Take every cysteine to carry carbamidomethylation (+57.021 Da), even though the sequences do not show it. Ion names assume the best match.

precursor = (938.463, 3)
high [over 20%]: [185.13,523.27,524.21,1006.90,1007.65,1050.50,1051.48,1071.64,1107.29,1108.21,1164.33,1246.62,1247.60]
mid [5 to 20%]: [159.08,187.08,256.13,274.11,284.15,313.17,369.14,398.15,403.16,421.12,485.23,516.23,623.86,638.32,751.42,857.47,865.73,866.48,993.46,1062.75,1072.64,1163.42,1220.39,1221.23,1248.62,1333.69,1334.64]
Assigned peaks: immonium W (159.08), y1 (185.13), b2 (187.08), y2 (313.17), b4-H2O (403.16), b4 (421.12), b5-H2O (516.23), y4 (523.27), y4 M+1 (524.21), y11++ (623.86), y5 (638.32), y6 (751.42), y15++ (865.73), y8 (993.46), y9 (1050.50), y9 M+1 (1051.48), y11 (1246.62), y11 M+1 (1247.60), y12 (1333.69), y12 M+1 (1334.64)
Rank 1: DAFSLLAYSDPWNSPVGNQLDPIQR[Label:13C(6)15N(4)]
Probability correct: 0.98
Elemental formula: C120[13C]6H187N29[15N]4O40
Matched intensity: 53%

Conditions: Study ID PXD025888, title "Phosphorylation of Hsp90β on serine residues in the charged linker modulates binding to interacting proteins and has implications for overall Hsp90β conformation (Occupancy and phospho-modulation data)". Organism(s): Homo sapiens. Instrument: Orbitrap Fusion. Fragment tolerance: 0.5 m/z.